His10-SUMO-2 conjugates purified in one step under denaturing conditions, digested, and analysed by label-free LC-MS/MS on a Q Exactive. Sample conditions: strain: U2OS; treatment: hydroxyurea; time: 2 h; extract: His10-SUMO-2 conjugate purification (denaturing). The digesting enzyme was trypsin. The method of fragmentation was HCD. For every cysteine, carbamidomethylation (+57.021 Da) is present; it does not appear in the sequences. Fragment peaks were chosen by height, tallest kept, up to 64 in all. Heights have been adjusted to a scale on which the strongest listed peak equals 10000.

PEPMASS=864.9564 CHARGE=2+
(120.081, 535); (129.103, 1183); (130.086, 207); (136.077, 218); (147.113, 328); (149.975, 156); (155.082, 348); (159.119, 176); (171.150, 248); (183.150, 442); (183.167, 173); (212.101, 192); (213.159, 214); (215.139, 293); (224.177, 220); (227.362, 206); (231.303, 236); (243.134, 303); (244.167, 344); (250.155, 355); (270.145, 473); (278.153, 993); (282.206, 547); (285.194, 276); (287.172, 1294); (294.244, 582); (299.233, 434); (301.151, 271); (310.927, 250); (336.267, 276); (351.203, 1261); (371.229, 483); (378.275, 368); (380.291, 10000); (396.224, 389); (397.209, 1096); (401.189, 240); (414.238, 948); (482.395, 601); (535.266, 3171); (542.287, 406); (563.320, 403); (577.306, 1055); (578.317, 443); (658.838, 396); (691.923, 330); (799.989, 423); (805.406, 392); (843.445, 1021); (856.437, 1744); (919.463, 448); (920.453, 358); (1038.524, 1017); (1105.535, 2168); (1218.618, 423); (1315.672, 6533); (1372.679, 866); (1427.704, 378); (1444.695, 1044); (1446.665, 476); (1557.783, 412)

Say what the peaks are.
y1-18 = 129.10, y1-17 = 130.09, y1 = 147.11, y2 = 278.15, b2 = 285.19, b3-18 = 396.22, b3-17 = 397.21, b3 = 414.24, y5 = 577.31, y7 = 805.41, precursor-17(2+) = 856.44, y8 = 919.46, y9 = 1105.54, y10 = 1218.62, y11 = 1315.67, y12-17 = 1427.70, y12 = 1444.70, y13 = 1557.78

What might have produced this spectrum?
#1 (+43.01)-KLEPIWNEVGLEMK (near certain)

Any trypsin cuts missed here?
No cut occurred after K1, so the count is 1.

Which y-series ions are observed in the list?
y1, y2, y5, y7, y8, y9, y10, y11, y12 and y13.

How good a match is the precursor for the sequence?
Computed m/z 864.9531, giving +3.8 ppm error.

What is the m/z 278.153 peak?
m/z 278.153 is identified as y2, representing the last 2 residues (MK), charge 1+.